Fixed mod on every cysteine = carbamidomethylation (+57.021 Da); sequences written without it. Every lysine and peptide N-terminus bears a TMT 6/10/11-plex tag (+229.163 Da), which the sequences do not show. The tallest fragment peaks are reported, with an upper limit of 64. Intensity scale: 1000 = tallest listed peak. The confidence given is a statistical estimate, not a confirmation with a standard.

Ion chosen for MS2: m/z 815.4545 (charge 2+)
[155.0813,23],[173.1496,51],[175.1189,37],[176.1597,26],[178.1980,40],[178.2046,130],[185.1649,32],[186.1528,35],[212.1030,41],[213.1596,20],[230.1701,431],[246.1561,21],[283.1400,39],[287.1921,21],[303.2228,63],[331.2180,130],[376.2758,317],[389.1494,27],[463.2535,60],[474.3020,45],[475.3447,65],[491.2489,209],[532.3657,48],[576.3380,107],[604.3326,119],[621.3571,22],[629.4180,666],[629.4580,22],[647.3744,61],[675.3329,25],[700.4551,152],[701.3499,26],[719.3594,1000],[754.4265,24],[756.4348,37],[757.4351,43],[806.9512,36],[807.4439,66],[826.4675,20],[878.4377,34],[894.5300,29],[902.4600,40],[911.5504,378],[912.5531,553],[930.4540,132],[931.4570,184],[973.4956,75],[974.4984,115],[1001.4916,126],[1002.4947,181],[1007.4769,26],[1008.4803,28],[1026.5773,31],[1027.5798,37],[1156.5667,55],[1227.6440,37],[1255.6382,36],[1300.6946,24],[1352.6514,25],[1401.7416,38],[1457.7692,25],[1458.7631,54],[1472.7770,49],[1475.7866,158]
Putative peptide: TCLDPNAPGVK
Chance of being right: 99%
Alternative assignments: none
Modifications: only the fixed ones; Calculated mass: 1628.8962 Da; Matched intensity: 64%; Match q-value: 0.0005; From protein: Chemokine subfamily B Cys-X-Cys (Ppbp, Q9EQI5); Protein's organism: Mus musculus; Measured neutral mass: 1628.894 Da; Stretches of unproven order: P5-N6
Fragment ions:
[155.0813,23] (internal PG),[173.1496,51] (n/a),[175.1189,37] (n/a),[176.1597,26] (n/a),[178.1980,40] (n/a),[178.2046,130] (n/a),[185.1649,32] (n/a),[186.1528,35] (n/a),[212.1030,41] (internal PN),[213.1596,20] (n/a),[230.1701,431] (intact tag),[246.1561,21] (n/a),[283.1400,39] (internal PNA),[287.1921,21] (n/a),[303.2228,63] (a1),[331.2180,130] (b1),[376.2758,317] (y1),[389.1494,27] (internal CLD),[463.2535,60] (a2),[474.3020,45] (n/a),[475.3447,65] (y2),[491.2489,209] (b2),[532.3657,48] (y3),[576.3380,107] (a3),[604.3326,119] (b3),[621.3571,22] (n/a),[629.4180,666] (y4),[629.4580,22] (n/a),[647.3744,61] (n/a),[675.3329,25] (n/a),[700.4551,152] (y5),[701.3499,26] (b4-H2O),[719.3594,1000] (b4),[754.4265,24] (n/a),[756.4348,37] (n/a),[757.4351,43] (n/a),[806.9512,36] (n/a),[807.4439,66] (n/a),[826.4675,20] (n/a),[878.4377,34] (n/a),[894.5300,29] (y7-NH3),[902.4600,40] (a6),[911.5504,378] (y7),[912.5531,553] (n/a),[930.4540,132] (b6),[931.4570,184] (n/a),[973.4956,75] (a7),[974.4984,115] (n/a),[1001.4916,126] (b7),[1002.4947,181] (n/a),[1007.4769,26] (n/a),[1008.4803,28] (n/a),[1026.5773,31] (y8),[1027.5798,37] (y8 iso1),[1156.5667,55] (n/a),[1227.6440,37] (n/a),[1255.6382,36] (n/a),[1300.6946,24] (n/a),[1352.6514,25] (n/a),[1401.7416,38] (n/a),[1457.7692,25] (n/a),[1458.7631,54] (n/a),[1472.7770,49] (n/a),[1475.7866,158] (n/a)

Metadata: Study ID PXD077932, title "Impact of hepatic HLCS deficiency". The sample was obtained from Mus musculus. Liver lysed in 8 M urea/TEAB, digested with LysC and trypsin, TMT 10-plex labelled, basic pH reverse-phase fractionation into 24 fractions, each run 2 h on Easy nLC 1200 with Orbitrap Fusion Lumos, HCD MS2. Sample conditions: run type: fraction series; material: liver; genotype: Hlcs floxed; time: 24 h fasted; tmt mix: eGFP-injected control and iCre-injected Hlcs liver knockout; fraction: 3. Proteins were subjected to digestion with trypsin. Fragmentation by HCD; spectra measured on Orbitrap Fusion Lumos.